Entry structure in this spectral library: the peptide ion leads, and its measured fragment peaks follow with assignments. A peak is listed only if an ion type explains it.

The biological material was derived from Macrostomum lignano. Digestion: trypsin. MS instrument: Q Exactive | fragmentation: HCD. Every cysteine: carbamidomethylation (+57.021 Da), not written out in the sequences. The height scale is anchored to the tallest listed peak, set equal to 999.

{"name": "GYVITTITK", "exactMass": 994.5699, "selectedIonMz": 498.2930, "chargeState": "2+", "msms": [[129.102, 274, "y1-H2O"], [130.086, 110, "y1-NH3"], [136.076, 632, "imm(Y)"], [147.113, 134, "y1"], [193.097, 999, "a2"], [221.092, 388, "b2"], [248.160, 220, "y2"], [563.339, 220, "y5"], [676.423, 239, "y6"], [775.490, 130, "y7"]]}
Conf.: near certain, 99%